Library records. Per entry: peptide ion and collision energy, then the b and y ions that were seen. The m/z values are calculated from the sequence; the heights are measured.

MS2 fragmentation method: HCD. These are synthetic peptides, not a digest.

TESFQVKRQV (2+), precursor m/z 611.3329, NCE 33
231.0975; 66 <b2>
246.1448; 2 <y2>
318.1296; 27 <b3>
379.2376; 6 <y6++>
402.2459; 30 <y3>
452.7718; 19 <y7++>
465.1980; 3 <b4>
488.7642; 6 <b8++>
496.2878; 65 <y8++>
530.3409; 53 <y4>
552.7935; 9 <b9++>
560.8091; 15 <y9++>
593.2566; 5 <b5>
629.4093; 60 <y5>
692.3250; 3 <b6>
757.4679; 67 <y6>
904.5363; 36 <y7>
976.5211; 6 <b8>
991.5684; 100 <y8>
1120.6110; 5 <y9>

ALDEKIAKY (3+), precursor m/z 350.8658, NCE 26
182.0812; 35 <y1>
185.1284; 18 <b2>
247.6523; 1 <y4++>
300.1554; 5 <b3>
310.1761; 16 <y2>
311.6998; 10 <y5++>
376.2211; 26 <y6++>
381.2133; 22 <y3>
433.7346; 100 <y7++>
490.2766; 63 <y8++>
494.2973; 18 <y4>
557.2930; 13 <b5>
622.3923; 14 <y5>
670.3770; 5 <b6>
751.4349; 7 <y6>
866.4618; 8 <y7>

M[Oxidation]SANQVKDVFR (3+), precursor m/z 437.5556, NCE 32
175.1190; 34 <y1>
235.0747; 6 <b2>
306.1118; 2 <b3>
322.1874; 37 <y2>
332.6925; 16 <y5++>
382.2267; 7 <y6++>
420.1548; 5 <b4>
421.2558; 55 <y3>
446.2560; 9 <y7++>
503.2774; 53 <y8++>
536.2827; 100 <y4>
538.7960; 32 <y9++>
548.2133; 2 <b5>
582.3120; 25 <y10++>
664.3777; 76 <y5>
763.4461; 36 <y6>
891.5047; 9 <y7>
1005.5476; 3 <y8>

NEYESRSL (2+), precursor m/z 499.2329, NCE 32
132.1019; 4 <y1>
219.1339; 3 <y2>
244.0928; 24 <b2>
375.2350; 5 <y3>
377.6901; 2 <y6++>
407.1561; 7 <b3>
462.2671; 51 <y4>
591.3097; 63 <y5>
754.3730; 100 <y6>
883.4156; 7 <y7>

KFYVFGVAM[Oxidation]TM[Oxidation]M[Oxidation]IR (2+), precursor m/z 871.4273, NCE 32
175.1190; 28 <y1>
276.1707; 49 <b2>
288.2030; 9 <y2>
435.2384; 4 <y3>
439.2340; 85 <b3>
538.3024; 100 <b4>
582.2738; 13 <y4>
602.7798; 6 <y10++>
683.3215; 17 <y5>
685.3708; 62 <b5>
742.3923; 23 <b6>
841.4607; 42 <b7>
901.3940; 49 <y7>
912.4978; 21 <b8>
1000.4624; 13 <y8>
1057.4839; 64 <y9>
1059.5332; 6 <b9>
1204.5522; 68 <y10>
1303.6207; 23 <y11>
1466.6841; 13 <y12>
1613.7524; 6 <y13>